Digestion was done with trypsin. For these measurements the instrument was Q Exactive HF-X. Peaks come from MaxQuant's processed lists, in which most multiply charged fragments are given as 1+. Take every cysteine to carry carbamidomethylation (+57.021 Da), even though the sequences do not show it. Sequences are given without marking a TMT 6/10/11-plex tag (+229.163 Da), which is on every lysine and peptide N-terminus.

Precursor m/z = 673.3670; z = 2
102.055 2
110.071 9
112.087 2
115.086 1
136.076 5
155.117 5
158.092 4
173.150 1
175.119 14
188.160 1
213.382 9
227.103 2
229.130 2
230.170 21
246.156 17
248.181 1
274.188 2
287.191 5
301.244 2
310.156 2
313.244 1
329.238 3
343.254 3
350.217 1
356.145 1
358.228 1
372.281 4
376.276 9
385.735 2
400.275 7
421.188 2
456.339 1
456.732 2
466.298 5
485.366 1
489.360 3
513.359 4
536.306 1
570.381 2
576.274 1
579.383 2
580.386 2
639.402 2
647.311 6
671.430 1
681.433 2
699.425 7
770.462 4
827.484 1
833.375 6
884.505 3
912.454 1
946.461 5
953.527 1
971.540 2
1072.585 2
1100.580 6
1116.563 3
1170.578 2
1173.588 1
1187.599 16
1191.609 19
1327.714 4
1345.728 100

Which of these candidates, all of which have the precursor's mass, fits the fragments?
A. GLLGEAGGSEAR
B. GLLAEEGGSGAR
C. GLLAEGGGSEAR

Answer A: GLLGEAGGSEAR. Matched b and y ions stand at 16 for A, 8 for B and 13 for C.

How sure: almost certain, 99%
Assigned peaks: immonium E at 102.055, immonium R-NH3 at 112.087, y(1)-NH3 at 158.092, y(1) at 175.119, y(2)-NH3 at 229.130, tag ion at 230.170, y(2) at 246.156, b(1) at 287.191, a(2) at 372.281, b(2) at 400.275, a(3) at 485.366, b(3) at 513.359, b(4) at 570.381, y(6) at 576.274, y(7) at 647.311, a(5) at 671.430, b(5) at 699.425, b(6) at 770.462, b(7) at 827.484, y(9) at 833.375, b(8) at 884.505, y(10) at 946.461, b(9)-H2O at 953.527, b(9) at 971.540, a(10) at 1072.585, b(10) at 1100.580, parent at 1345.728